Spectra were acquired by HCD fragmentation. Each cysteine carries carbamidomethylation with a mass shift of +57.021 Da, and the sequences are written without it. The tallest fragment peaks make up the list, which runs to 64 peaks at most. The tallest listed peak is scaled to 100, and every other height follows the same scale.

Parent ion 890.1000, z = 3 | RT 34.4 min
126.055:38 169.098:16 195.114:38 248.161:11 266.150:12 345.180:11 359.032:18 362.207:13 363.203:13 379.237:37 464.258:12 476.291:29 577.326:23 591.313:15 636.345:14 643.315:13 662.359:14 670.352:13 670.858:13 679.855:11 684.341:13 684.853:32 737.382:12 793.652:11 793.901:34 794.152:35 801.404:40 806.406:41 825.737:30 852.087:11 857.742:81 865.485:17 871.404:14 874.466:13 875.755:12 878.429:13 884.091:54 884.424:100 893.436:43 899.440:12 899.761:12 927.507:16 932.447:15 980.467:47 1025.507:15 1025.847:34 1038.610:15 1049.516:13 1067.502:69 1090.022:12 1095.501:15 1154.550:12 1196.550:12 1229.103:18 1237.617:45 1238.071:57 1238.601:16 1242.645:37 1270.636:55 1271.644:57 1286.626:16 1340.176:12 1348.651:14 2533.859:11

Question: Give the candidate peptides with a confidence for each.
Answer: PPPPRPVADKDTSNESSSGSATQNTK, probability 99%

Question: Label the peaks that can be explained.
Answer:
  884.424 precursor-17^3+
  1067.502 y11
  884.091 precursor-18^3+
  980.467 y10
  1237.617 y24^2+
  893.436 y9
  806.406 y8
  801.404 b15^2+
  195.114 b2
  1229.103 y24-17^2+
  927.507 b9
  591.313 y5
  871.404 y17^2+
  662.359 y6
  636.345 b12^2+
  362.207 y3
  670.858 b13-18^2+
  1196.550 y12
  1090.022 b22^2+
  464.258 b9^2+
  679.855 b13^2+
  345.180 y3-17
  248.161 y2

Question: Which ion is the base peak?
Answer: That peak, m/z 884.424, is precursor-17^3+: the whole peptide after loss of ammonia.